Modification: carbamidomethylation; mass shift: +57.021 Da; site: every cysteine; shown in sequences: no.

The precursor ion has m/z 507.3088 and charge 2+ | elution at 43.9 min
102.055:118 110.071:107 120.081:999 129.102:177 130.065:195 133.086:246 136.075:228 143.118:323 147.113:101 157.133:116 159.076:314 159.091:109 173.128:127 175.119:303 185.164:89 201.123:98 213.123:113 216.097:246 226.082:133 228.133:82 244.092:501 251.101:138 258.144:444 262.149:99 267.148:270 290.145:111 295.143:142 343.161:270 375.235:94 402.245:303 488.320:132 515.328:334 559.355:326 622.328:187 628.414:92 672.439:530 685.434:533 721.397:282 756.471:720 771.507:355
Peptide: TGVAGLLGLGR 99%
Modifications: none
Molecular formula: C44H80N14O13
Precursor error: +0.1 ppm
Share of listed intensity explained: 31%
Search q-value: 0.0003
Precursor neutral mass: 1012.603 Da
Order not shown by the fragments: T1-G2, G8-G10
Matched peaks: 159.076 -> b2; 175.119 -> y1; 228.133 -> int(GVA); 258.144 -> b3; 402.245 -> y4; 515.328 -> y5; 628.414 -> y6; 685.434 -> y7; 756.471 -> y8

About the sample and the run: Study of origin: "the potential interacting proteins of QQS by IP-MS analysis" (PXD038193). The sample was taken from Arabidopsis thaliana. Recorded for this sample: material: anthers; time: flower stage 12-15; genotype: wild type; extract: anti-FLAG immunoprecipitation. Enzyme: trypsin. MS2 spectra: HCD, acquired on LTQ.